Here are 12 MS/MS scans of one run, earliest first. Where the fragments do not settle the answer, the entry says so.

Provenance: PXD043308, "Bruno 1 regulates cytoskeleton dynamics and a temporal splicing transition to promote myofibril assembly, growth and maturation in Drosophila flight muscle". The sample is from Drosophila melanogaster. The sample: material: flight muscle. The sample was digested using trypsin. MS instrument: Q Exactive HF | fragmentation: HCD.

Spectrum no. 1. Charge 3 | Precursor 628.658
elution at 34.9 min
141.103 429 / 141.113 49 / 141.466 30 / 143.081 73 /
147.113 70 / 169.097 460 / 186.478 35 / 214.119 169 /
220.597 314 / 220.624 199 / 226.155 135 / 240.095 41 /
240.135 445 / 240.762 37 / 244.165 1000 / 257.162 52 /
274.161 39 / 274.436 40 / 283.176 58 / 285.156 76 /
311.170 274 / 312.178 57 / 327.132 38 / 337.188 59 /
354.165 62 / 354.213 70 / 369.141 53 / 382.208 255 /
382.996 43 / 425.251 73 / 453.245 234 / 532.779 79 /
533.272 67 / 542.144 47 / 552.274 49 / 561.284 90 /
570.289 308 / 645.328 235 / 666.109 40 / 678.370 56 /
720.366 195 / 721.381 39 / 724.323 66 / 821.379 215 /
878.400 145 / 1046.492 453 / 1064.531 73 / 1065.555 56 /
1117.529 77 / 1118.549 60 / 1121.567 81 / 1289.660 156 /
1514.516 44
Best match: AAPAAAAAPAGPPK[Carbamidomethyl]DPNDPK
Probability correct: 60%
Close rivals: AAPAAAAAPAGPPKD[Carbamidomethyl]PNDPK (confidence 10%)
Ions assigned, assuming the first: 244.165 [y2+] | 169.097 [internal AP] | 240.135 [b3+] | 141.103 [internal AP-CO] | 570.289 [y5+] | 311.170 [b4+] | 382.208 [b5+] | 645.328 [y12++] | 453.245 [b6+] | 214.119 [internal AAA] | 1289.660 [y12+] | 226.155 [y2-H2O+] | 561.284 [y10++] | 1121.567 [y10+] | 532.779 [y9++] | 285.156 [internal AAAA] | 1064.531 [y9+] | 143.081 [b2+] | 425.251 [a6+] | 354.213 [a5+] | 147.113 [y1+] | 724.323 [internal PK[Carbamidomethyl]DPND] | 283.176 [a4+] | 552.274 [y5-H2O+] | 327.132 [internal DPN]

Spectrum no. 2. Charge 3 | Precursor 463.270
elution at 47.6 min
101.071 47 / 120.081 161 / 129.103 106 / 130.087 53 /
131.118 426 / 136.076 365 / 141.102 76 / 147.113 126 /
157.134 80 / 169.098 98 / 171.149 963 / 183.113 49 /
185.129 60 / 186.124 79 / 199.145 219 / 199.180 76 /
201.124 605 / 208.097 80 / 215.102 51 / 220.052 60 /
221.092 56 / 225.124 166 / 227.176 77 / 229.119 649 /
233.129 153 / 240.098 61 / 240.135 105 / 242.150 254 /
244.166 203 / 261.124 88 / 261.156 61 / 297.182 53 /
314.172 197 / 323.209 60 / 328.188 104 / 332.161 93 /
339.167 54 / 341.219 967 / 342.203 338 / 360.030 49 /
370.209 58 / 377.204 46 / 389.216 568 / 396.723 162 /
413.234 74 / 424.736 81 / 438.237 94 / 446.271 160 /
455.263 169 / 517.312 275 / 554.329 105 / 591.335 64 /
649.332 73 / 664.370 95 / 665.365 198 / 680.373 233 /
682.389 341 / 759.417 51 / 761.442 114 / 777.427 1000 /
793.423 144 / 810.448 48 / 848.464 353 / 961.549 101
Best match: VVDLLAPYAK[Carbamidomethyl]GGK
Probability correct: 75%
Close rivals: none close
Ions assigned: 777.427 [y7+] | 171.149 [a2+] | 389.216 [y7++] | 136.076 [imm. Y] | 848.464 [y8+] | 342.203 [internal DLL] | 517.312 [y5+] | 680.373 [y6+] | 199.145 [b2+] | 314.172 [b3+] | 446.271 [y4+] | 147.113 [y1+] | 129.103 [y1-H2O+] | 328.188 [internal VDL] | 961.549 [y9+] | 332.161 [internal APY] | 424.736 [y8++] | 186.124 [y2-H2O+] | 261.156 [y3+] | 130.087 [y1-NH3+]

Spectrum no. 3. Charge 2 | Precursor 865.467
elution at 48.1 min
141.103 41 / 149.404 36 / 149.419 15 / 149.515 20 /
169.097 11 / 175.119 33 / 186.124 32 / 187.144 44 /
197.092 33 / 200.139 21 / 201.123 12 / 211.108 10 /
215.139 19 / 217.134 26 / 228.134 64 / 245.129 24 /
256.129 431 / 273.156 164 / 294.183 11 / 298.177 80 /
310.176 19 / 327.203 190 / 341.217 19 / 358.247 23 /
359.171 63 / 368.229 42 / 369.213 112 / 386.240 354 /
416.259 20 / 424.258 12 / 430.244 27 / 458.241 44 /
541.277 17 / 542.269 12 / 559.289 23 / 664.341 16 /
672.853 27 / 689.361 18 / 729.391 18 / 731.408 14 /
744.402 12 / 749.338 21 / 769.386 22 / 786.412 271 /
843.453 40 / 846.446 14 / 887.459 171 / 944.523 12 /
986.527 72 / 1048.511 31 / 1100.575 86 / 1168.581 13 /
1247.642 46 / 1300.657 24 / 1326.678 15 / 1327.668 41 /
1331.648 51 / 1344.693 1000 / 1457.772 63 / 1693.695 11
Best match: SK[Carbamidomethyl]IPFNVTPGSEQIR
Probability correct: 70%
Close rivals: none close
Ions assigned: 1344.693 [y12+] | 256.129 [b2-NH3+] | 386.240 [b3+] | 786.412 [y7+] | 887.459 [y8+] | 273.156 [b2+] | 369.213 [b3-NH3+] | 1100.575 [y10+] | 298.177 [internal VTP] | 986.527 [y9+] | 359.171 [internal PFN] | 1457.772 [y13+] | 1247.642 [y11+] | 458.241 [internal PFNV] | 368.229 [b3-H2O+] | 1327.668 [y12-NH3+] | 175.119 [y1+] | 672.853 [y12++] | 217.134 [internal PF-CO] | 245.129 [internal PF] | 358.247 [a3+] | 559.289 [internal PFNVT] | 769.386 [y7-NH3+] | 416.259 [y3+] | 729.391 [y13++] | 689.361 [y6+] | 664.341 [y12-NH3++] | 1326.678 [y12-H2O+] | 201.123 [internal VT] | 542.269 [y10-NH3++] | 744.402 [b6+] | 944.523 [b8+]

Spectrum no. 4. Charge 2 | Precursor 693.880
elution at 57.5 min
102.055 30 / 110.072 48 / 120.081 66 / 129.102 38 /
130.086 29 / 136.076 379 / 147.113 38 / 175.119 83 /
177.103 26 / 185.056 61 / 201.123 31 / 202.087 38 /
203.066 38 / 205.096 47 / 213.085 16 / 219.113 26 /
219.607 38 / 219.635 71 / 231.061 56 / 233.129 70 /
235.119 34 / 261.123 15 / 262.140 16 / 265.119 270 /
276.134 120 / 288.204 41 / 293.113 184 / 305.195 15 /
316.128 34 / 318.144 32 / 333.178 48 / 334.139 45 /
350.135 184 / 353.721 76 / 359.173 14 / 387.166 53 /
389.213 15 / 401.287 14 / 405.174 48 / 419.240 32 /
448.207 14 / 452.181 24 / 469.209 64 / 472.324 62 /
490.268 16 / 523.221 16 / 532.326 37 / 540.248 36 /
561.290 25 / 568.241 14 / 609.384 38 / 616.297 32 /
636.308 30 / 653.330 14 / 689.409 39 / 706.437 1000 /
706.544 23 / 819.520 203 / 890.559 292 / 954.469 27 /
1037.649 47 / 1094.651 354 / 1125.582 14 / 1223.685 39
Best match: YEGFALPHAILR
Probability correct: 99%
Close rivals: none close
Cleavages seen: 11 of 11 | Order not fixed by the main ion series: none
Ions assigned: 706.437 [y6+] | 136.076 [imm. Y] | 1094.651 [y10+] | 890.559 [y8+] | 265.119 [a2+] | 819.520 [y7+] | 350.135 [b3+] | 293.113 [b2+] | 276.134 [internal GFA] | 175.119 [y1+] | 353.721 [y6++] | 120.081 [imm. F] | 472.324 [y4+] | 110.072 [imm. H] | 205.096 [internal GF] | 334.139 [internal EGF] | 288.204 [y2+] | 689.409 [y6-NH3+] | 1223.685 [y11+] | 609.384 [y5+] | 532.326 [internal PHAIL] | 540.248 [a5+] | 235.119 [internal PH] | 316.128 [internal EGF-H2O] | 419.240 [internal ALPH] | 102.055 [imm. E] | 177.103 [internal GF-CO] | 219.113 [internal FA] | 401.287 [y3+] | 568.241 [b5+]

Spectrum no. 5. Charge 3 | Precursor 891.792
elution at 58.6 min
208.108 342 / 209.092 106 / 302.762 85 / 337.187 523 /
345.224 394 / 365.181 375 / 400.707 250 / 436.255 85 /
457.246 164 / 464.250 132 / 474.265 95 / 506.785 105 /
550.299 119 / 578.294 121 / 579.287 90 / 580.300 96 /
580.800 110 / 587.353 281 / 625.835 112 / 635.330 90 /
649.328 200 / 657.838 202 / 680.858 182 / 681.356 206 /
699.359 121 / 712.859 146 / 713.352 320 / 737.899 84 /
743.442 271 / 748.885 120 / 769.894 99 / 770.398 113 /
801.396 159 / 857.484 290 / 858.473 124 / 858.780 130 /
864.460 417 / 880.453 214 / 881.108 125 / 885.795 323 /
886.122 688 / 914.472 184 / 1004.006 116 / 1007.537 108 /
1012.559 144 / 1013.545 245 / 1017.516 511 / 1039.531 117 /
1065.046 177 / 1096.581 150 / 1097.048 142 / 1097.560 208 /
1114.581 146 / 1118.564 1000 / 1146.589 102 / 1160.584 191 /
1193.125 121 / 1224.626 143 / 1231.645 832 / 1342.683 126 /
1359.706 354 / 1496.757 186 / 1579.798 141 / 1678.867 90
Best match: not identified

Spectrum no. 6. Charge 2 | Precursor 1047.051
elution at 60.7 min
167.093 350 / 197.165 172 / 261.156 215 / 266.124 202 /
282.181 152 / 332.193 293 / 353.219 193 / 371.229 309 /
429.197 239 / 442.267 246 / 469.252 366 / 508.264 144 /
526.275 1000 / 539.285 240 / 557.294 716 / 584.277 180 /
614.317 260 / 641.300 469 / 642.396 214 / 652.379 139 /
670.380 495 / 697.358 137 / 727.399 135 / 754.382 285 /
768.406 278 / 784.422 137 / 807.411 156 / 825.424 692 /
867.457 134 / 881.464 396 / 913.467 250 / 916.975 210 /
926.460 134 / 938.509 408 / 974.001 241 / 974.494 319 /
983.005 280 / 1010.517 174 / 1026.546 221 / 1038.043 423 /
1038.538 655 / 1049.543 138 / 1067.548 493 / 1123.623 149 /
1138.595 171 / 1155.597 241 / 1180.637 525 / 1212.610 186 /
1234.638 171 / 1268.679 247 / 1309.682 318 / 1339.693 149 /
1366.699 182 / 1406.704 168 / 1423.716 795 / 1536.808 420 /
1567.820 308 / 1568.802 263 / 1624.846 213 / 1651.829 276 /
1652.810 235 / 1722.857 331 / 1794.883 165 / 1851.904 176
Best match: KLEADINELEIALDH[Carbamidomethyl]ANK
Probability correct: 75%
Close rivals: none close
Ions assigned: 526.275 [y4+] | 1423.716 [y12+] | 557.294 [b5+] | 825.424 [y7+] | 1038.538 [p-NH3++] | 1180.637 [y10+] | 670.380 [b6+] | 1067.548 [y9+] | 641.300 [y5+] | 1038.043 [p-H2O++] | 1536.808 [y13+] | 938.509 [y8+] | 881.464 [b15++] | 1722.857 [y15+] | 974.494 [y17-NH3++] | 1309.682 [y11+] | 371.229 [b3+] | 1567.820 [b14+] | 332.193 [y3+] | 754.382 [y6+] | 983.005 [y17++] | 1651.829 [y14+] | 913.467 [b8+] | 1268.679 [b11+] | 442.267 [b4+] | 974.001 [b17++] | 1155.597 [b10+] | 539.285 [b5-H2O+] | 429.197 [internal LEAD] | 1026.546 [b9+] | 261.156 [y2+] | 916.975 [b16++] | 266.124 [internal H[Carbamidomethyl]A] | 353.219 [b3-H2O+] | 1851.904 [y16+] | 1406.704 [y12-NH3+] | 807.411 [y7-H2O+] | 508.264 [y4-H2O+] | 1049.543 [y9-H2O+] | 784.422 [b7+] | 926.460 [y16++]

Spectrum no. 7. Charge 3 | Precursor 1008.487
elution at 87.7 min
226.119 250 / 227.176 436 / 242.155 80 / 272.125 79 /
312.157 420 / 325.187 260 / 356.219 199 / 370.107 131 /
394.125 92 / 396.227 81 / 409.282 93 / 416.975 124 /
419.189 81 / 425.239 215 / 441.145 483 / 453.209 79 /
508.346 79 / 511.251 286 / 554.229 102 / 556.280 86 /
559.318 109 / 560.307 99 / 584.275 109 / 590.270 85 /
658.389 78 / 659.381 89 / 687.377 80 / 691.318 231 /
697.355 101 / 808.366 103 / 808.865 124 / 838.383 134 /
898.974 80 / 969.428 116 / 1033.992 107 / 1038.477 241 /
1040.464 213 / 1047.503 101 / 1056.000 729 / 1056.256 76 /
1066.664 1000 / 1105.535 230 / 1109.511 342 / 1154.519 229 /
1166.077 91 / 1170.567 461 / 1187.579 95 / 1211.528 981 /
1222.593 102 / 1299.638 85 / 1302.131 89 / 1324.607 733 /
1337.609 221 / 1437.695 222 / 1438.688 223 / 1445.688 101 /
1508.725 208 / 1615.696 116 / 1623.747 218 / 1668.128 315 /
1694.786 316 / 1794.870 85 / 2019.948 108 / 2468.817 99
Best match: LLEMN[Deamidated]LMSAPQVADAILGNAMFTHYDR with an M+1 precursor
Probability correct: 45%
Close rivals: LLEMNLMSAPQ[Deamidated]VADAILGNAMFTHYDR with an M+1 precursor (confidence 35%); LLEMNLMSAPQVADAILGNAMFTHYDR with an M+2 precursor (confidence 10%)
Ions assigned, assuming the first: 1211.528 [y10+] | 1324.607 [y11+] | 227.176 [b2+] | 1694.786 [y15+] | 511.251 [internal PQVAD] | 325.187 [internal PQV] | 691.318 [y5+] | 1438.688 [y12+ isotope] | 1437.695 [y12+] | 1623.747 [y14+] | 1040.464 [y8+] | 1508.725 [y13+] | 356.219 [b3+] | 838.383 [y6+] | 969.428 [y7+] | 584.275 [b5-H2O+] | 697.355 [b6-H2O+] | 590.270 [y4+] | 396.227 [internal APQV] | 453.209 [y3+]

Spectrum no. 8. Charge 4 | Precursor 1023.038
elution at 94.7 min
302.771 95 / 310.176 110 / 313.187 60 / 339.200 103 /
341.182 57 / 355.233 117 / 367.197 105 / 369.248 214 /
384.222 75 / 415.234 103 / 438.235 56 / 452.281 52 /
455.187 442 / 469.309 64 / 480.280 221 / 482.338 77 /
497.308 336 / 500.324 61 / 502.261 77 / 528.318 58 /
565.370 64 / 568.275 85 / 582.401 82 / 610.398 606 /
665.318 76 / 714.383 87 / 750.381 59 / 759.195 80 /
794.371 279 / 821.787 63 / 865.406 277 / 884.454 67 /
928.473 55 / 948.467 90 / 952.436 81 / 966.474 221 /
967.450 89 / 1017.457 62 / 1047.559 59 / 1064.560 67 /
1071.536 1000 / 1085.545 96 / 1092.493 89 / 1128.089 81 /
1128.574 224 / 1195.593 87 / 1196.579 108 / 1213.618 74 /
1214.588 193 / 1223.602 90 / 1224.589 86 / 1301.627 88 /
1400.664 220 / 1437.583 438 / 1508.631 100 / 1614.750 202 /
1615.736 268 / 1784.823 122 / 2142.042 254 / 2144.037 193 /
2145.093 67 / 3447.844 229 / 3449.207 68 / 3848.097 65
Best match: LQLAALPNQDPLEASTGLIPLFGIDVWEHAYYLQYK with an M+2 precursor
Probability correct: 85%
Close rivals: none close
Cleavages seen: 16 of 35 | Order not fixed by the main ion series: L1-L3, P7-D10, P11-L18, P20-L21, F22-I24, A30-Y31, Y32-L33, Y35-K36
Ions assigned: 1071.536 [y17++] | 610.398 [b6+] | 455.187 [internal PNQD] | 497.308 [b5+] | 2142.042 [y17+] | 480.280 [b5-NH3+] | 966.474 [y15++] | 1400.664 [y10+] | 369.248 [internal LAAL] | 1614.750 [y12+] | 1214.588 [y9+] | 355.233 [b3+] | 310.176 [y2+] | 1196.579 [y9-H2O+] | 415.234 [internal PLFG] | 1085.545 [y8+] | 948.467 [y7+] | 714.383 [y5+] | 568.275 [internal YYLQ] | 582.401 [a6+] | 1128.089 [y18++] | 384.222 [internal QLAA] | 1064.560 [b10+] | 313.187 [internal QLA] | 1047.559 [b10-NH3+] | 750.381 [y11++] | 528.318 [internal PLFGI] | 438.235 [y3+]

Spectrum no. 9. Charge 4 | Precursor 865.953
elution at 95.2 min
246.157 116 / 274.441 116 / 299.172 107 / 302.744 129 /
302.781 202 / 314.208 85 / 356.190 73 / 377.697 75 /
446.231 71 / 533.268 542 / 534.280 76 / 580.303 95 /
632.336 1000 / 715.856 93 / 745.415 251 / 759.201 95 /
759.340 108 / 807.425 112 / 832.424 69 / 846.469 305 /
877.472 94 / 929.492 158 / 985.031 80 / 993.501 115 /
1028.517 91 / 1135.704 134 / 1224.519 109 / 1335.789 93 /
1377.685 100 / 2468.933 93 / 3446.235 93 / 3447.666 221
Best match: SLIWNSDLVETLELQNLLANAQM[Oxidation]TIVSAEAR with an M+2 precursor
Probability correct: 80%
Close rivals: none close
Ions assigned: 632.336 [y6+] | 533.268 [y5+] | 846.469 [y8+] | 745.415 [y7+] | 246.157 [y2+] | 993.501 [y9+] | 299.172 [internal LAN] | 1377.685 [y13+] | 314.208 [b3+] | 446.231 [y4+]

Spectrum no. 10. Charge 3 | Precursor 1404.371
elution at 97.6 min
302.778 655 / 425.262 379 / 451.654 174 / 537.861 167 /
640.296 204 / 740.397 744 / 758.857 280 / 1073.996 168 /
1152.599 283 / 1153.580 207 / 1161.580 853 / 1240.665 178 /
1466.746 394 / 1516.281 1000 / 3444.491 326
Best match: YFTDLFDYLPLTALVDGQIFC[Carbamidomethyl]LHGGLSPSIDSLDHIR with an M+2 precursor
Probability correct: 60%
Close rivals: none close
Ions assigned: 1516.281 [y28++] | 1161.580 [y21++] | 740.397 [y6+] | 1466.746 [y14+] | 425.262 [y3+] | 1152.599 [y10+] | 640.296 [b5+]

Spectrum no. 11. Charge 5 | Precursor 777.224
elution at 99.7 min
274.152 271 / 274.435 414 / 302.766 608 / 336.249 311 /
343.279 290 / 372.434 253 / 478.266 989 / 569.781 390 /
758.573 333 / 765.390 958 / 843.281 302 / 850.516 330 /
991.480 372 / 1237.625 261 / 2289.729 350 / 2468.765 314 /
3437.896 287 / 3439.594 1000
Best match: TAAIHAEAPEFVQMSVEQEILVTGIKVVDLLAPYAK with an M+1 precursor
Probability correct: 60%
Close rivals: none close
Ions assigned: 478.266 [y4+] | 765.390 [b8+] | 569.781 [b11++] | 991.480 [b10+] | 850.516 [y16++] | 274.152 [b6-H2O++] | 1237.625 [b12+]

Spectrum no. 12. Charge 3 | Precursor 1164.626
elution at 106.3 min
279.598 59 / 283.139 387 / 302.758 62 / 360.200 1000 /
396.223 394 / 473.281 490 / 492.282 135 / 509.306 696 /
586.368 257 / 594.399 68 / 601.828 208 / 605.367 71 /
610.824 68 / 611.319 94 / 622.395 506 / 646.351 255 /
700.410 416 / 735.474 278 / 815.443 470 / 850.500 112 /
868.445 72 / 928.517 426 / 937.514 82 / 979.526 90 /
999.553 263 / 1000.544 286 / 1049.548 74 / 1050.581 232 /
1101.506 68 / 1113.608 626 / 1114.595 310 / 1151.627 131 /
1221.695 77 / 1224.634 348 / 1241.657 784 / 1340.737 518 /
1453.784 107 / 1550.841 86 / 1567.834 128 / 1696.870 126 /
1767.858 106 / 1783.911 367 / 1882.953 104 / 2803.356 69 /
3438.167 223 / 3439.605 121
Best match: NPAILILDEATSALDAVSENLVQNALDNLIQGR with an M+1 precursor
Probability correct: 99%
Close rivals: none close
Cleavages seen: 23 of 32 | Order not fixed by the main ion series: N1-A3, S12-V17, Q31-R33
Ions assigned: 360.200 [y3+] | 1241.657 [y11+] | 509.306 [b5+] | 1113.608 [y10+] | 1340.737 [y12+] | 622.395 [b6+] | 473.281 [y4+] | 815.443 [y7+] | 928.517 [y8+] | 700.410 [y6+] | 396.223 [b4+] | 283.139 [b3+] | 1783.911 [y16+] | 1224.634 [y11-NH3+] | 735.474 [b7+] | 999.553 [y9+] | 586.368 [y5+] | 1050.581 [b10+] | 492.282 [b5-NH3+] | 1151.627 [b11+] | 1567.834 [y14+] | 1696.870 [y15+] | 850.500 [b8+] | 1453.784 [y13+] | 979.526 [b9+] | 1550.841 [y14-NH3+] | 605.367 [b6-NH3+] | 594.399 [a6+]